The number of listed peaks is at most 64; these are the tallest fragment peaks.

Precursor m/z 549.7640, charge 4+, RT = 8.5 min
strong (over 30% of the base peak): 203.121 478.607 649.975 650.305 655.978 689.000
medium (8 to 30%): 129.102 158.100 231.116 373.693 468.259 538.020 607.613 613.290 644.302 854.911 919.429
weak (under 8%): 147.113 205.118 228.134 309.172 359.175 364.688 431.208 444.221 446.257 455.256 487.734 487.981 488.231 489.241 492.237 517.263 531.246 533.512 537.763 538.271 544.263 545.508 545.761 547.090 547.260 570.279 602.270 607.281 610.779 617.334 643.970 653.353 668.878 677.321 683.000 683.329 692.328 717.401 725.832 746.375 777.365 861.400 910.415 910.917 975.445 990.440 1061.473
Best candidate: YRPDLIDFDSLDEQNVEK
P(correct): 0.90
Next best: none
Theoretical neutral mass: 2195.0382 Da
Error: -5.2 ppm
Explained intensity: 9%
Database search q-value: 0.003
From protein: [F-actin]-monooxygenase MICAL3 (Mical3, Q8CJ19)
Protein positions: 560-577
Organism: Mus musculus
Precursor neutral mass: 2195.027 Da
Order not fixed by the main ion series: Y1-S10, Q14-E17
Identified fragments: 129.102 is y1-H2O+, 147.113 is y1+, 309.172 is y5++, 364.688 is y6-H2O++, 373.693 is y6++, 431.208 is y7++, 487.734 is y8++, 545.508 is parent-NH3++++, 545.761 is parent-NH3++++ isotope, 617.334 is y5+, 725.832 is b12++, 746.375 is y6+, 861.400 is y7+

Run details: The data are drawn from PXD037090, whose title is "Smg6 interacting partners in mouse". Source species: Mus musculus. Adult mouse testis lysate in nondenaturing buffer; IP with anti-SMG6, anti-SMG7 or rabbit IgG on Dynabeads Protein G; washed; nanoLC (C18, 30 min gradient) Orbitrap MS with HCD data-dependent acquisition. Experimental condition: material: chromatoid body from testis; genotype: control (Smg6 floxed, Ngn3-Cre negative); extract: DDX4 immunoprecipitation (chromatoid body isolation). Peptides were generated by digestion with trypsin. Mass spectrometer LTQ Orbitrap Elite, fragmentation HCD.